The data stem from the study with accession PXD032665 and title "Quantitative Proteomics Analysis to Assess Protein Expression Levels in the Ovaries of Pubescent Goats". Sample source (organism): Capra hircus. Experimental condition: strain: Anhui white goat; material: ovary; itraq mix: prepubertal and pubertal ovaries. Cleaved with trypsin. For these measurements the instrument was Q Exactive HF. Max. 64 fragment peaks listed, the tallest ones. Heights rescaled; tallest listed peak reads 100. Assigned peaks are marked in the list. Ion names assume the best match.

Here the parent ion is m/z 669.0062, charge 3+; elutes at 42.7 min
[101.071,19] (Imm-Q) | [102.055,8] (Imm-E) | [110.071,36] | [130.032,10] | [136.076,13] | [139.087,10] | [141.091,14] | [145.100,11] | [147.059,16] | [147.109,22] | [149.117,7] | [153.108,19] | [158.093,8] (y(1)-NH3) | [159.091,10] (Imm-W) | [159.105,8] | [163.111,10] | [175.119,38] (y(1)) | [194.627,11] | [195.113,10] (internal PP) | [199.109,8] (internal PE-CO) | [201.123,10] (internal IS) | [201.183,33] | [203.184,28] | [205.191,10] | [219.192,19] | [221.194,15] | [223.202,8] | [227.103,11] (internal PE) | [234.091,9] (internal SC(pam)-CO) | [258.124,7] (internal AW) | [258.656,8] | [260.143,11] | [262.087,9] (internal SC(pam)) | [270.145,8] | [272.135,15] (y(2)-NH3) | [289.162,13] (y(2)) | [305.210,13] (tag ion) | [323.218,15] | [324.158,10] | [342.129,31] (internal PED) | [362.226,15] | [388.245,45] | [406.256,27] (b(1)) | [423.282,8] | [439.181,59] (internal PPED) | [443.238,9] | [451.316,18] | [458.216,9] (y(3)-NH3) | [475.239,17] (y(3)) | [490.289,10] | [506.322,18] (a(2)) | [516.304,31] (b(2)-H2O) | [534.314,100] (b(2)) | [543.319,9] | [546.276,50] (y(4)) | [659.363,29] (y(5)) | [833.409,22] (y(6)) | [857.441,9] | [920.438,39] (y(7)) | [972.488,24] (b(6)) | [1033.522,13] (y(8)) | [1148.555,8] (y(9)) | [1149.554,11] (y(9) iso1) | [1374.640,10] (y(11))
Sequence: (itraq8)-TQPPEDISC(pam)IAWNR
Probability correct: 90%
Mods: an iTRAQ 8-plex tag on the N-terminus and propionamide on C9; Calculated monoisotopic mass: 2004.0042 Da; Mass error: -3.7 ppm; Explained intensity: 59%; Cleavages seen: 12 of 13; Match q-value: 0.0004; Order not fixed by the main ion series: P4-E5